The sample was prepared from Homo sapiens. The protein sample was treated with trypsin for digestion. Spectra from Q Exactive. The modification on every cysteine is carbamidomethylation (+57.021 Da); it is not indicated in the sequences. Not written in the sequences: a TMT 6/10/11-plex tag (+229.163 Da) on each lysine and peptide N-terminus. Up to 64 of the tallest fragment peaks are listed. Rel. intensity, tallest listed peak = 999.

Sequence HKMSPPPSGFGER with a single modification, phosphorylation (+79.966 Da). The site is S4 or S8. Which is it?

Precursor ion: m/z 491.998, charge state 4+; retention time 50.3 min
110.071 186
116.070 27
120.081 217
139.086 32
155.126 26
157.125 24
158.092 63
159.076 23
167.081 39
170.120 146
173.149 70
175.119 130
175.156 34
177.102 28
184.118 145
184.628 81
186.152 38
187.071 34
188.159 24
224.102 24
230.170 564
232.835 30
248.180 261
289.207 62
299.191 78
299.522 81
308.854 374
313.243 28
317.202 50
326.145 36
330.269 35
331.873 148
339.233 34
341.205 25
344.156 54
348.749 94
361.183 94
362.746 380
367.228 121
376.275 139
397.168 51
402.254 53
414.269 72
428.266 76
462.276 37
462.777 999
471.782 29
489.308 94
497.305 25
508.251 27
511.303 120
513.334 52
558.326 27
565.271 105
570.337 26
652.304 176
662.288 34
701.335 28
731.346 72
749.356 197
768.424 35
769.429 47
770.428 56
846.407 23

y6 at 652.304, y7 at 749.356 and y8 at 846.407 will fit S4 but will not fit S8. Site = S4; peptide = HKMS[Phospho]PPPSGFGER.

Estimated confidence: fairly high, 90%
Explained peaks: imm. H (110.071), imm. F (120.081), y1-NH3 (158.092), internal-GE-CO (159.076), y1 (175.119), b1(2+) (184.118), internal-GE (187.071), whole tag (230.170), a1 (339.233), y3-NH3 (344.156), y3 (361.183), b2(2+) (362.746), b1 (367.228), b3(2+) (428.266), b4-H3PO4(2+) (462.777), internal-KM (489.308), y4 (508.251), b5-H3PO4(2+) (511.303), y5 (565.271), y6 (652.304), y7-H2O (731.346), y7 (749.356), y8 (846.407)